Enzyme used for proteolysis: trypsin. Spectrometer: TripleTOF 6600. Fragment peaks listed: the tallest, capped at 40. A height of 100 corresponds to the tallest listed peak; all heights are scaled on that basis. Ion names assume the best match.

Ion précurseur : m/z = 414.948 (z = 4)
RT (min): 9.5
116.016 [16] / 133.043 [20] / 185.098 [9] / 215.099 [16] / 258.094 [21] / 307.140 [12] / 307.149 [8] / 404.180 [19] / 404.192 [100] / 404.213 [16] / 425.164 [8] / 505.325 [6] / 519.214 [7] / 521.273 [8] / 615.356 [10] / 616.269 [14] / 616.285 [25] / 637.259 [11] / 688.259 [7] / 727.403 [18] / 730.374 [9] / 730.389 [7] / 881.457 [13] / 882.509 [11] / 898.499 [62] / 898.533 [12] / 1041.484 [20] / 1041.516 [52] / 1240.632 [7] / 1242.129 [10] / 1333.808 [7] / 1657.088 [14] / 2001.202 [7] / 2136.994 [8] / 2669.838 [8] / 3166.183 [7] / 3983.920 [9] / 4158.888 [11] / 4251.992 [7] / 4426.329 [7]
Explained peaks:
133.043	immonium C(cam)
215.099	b2
307.140	y2
404.192	y3
404.213	b7-NH3^2+
519.214	y4
616.269	y5
727.403	b6
1041.516	b9
Rank 1: VDKRVEPGC(+57.02)PDPC(+57.02)K
Chance of being right: 0.90
Not ruled out: none in contention
Modified residues: carbamidomethylation on C9 and carbamidomethylation on C13
Matched intensity: 40%
Bond coverage: 6 of 13
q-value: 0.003
Precursor neutral mass: 1655.763 Da
Order taken from the database: V1-D2, K3-E6, P7-C9, C13-K14